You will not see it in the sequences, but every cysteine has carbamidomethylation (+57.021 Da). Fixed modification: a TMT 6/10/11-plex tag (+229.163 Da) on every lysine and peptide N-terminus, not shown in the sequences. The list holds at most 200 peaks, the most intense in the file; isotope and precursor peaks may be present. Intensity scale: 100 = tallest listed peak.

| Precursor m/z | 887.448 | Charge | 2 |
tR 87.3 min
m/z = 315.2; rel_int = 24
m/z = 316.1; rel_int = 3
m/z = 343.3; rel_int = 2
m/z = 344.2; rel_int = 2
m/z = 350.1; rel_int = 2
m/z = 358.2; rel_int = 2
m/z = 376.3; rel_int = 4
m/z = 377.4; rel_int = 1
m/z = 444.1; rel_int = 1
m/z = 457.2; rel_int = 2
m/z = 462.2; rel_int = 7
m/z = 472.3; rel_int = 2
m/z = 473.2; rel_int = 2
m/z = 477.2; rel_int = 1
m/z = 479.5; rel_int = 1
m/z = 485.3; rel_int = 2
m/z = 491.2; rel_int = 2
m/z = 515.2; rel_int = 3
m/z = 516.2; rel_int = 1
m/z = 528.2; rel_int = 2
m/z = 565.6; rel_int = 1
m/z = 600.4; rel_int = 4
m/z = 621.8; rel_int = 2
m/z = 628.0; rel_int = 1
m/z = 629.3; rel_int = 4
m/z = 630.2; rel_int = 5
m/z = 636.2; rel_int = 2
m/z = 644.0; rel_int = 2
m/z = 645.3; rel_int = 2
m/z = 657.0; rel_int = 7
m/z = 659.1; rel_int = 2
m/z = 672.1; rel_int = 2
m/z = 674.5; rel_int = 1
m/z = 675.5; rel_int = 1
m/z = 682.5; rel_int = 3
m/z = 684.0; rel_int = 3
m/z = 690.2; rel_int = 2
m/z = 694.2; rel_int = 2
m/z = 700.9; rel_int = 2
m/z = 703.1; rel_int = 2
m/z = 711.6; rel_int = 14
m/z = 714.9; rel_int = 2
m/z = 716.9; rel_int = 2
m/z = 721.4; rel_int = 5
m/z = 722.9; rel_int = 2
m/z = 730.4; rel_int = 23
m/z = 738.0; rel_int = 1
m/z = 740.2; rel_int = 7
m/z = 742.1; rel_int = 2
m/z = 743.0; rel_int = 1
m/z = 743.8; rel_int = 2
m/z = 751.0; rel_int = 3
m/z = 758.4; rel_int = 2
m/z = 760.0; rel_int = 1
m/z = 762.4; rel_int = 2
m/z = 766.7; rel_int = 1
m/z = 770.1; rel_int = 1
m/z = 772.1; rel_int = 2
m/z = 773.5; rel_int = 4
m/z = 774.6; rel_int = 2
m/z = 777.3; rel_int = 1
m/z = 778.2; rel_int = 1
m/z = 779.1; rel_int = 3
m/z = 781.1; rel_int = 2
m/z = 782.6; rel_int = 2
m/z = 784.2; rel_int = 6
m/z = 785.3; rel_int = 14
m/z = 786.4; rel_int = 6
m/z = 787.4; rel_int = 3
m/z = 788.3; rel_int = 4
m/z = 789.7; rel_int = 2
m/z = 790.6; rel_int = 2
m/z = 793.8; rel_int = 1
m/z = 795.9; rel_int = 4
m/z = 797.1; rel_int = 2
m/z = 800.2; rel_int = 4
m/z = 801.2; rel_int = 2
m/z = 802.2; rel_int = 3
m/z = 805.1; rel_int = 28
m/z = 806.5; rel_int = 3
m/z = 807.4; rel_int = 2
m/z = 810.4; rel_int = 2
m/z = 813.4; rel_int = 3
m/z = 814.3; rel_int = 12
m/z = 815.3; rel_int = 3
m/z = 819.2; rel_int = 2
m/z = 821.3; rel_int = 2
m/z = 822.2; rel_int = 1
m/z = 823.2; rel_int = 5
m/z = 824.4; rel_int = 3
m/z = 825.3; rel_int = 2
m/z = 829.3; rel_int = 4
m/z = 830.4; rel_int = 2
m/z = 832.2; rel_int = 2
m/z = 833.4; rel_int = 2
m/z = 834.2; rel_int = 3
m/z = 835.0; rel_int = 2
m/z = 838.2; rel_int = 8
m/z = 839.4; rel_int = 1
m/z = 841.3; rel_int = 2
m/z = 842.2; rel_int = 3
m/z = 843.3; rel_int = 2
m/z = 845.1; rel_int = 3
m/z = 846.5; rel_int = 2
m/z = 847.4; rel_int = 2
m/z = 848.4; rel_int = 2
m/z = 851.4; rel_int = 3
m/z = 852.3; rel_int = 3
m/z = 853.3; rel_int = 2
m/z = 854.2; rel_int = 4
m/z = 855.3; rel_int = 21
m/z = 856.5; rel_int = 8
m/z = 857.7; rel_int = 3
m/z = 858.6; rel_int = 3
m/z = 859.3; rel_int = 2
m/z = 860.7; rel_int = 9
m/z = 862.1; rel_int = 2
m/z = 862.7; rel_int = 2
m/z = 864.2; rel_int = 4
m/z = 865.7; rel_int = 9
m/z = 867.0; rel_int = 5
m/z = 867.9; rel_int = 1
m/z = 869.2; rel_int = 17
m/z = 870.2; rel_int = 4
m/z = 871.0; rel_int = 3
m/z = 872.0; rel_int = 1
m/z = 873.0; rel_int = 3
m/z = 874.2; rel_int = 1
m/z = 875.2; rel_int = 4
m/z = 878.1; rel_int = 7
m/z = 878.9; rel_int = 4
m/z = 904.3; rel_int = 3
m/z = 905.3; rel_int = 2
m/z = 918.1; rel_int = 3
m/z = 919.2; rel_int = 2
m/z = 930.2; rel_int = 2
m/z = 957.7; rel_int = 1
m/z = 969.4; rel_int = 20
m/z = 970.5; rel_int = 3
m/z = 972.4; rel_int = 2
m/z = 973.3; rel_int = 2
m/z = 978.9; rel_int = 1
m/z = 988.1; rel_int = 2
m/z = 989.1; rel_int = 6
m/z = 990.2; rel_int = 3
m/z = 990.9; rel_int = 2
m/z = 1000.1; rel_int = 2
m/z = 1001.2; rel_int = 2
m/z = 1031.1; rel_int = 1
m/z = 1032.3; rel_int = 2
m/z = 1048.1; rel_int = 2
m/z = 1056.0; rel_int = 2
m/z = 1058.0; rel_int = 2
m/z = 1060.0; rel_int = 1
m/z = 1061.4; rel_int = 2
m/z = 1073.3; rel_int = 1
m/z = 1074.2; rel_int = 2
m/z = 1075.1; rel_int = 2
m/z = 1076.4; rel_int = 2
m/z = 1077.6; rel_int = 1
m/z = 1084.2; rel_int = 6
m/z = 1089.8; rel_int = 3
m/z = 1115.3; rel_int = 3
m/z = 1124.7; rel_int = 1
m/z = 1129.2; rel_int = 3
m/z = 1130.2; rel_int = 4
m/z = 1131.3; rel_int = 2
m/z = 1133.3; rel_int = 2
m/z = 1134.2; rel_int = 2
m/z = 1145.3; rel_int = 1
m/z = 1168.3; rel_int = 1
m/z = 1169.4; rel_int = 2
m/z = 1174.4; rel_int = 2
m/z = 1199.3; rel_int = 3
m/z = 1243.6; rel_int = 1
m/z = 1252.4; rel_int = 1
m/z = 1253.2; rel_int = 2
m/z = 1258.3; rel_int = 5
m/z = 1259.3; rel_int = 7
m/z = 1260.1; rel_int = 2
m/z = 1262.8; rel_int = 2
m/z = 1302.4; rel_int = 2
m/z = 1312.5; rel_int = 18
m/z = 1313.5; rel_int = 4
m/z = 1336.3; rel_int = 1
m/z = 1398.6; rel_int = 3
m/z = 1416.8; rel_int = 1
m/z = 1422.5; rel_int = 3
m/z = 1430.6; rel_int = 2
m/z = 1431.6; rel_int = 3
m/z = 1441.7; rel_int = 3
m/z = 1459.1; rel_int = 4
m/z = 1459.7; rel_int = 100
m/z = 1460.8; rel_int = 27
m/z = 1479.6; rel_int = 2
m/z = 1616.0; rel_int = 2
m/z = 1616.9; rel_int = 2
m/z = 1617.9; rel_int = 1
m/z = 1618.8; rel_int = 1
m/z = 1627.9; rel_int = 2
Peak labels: y4 = 462.2 | y7 = 805.1 | y11 = 1174.4 | y12 = 1302.4 | b5 = 785.3 | b7 = 969.4 | b10 = 1312.5 | b11 = 1459.7 | y6-H2O = 672.1 | b6-H2O = 838.2 | a1 or y3 = 315.2 | b5 isotope = 786.4 | b7 isotope = 970.5 | b10 isotope = 1313.5 | b11 isotope = 1460.8
Peptide: LEQGQAIDDLM(+15.99)PAQ (99%)
PTMs: oxidation on M11
Chemical formula: C72[13C]4H125N18[15N]O27S
Share of listed intensity explained: 33%
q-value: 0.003
Source protein: Creatine kinase B-type (CKB, P12277)
Precursor neutral mass: 1772.881 Da
Termini: one end was not made by the enzyme
Residues the ladder does not order: L1-E2, G4-Q5, A6-I7, D8-L10, P12-Q14

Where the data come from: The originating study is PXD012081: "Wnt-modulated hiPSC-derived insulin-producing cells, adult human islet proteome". This sample is of Homo sapiens origin. Sample conditions: run type: fraction series; material: hiPSC-derived pancreatic endocrine cells and adult pancreatic islets (mixed in TMT pool); extract: basic pH reversed-phase peptide fraction. enzyme=trypsin. Acquisition details: instrument Orbitrap Fusion, fragmentation CID. Expect fragment mass errors of up to 0.5 m/z.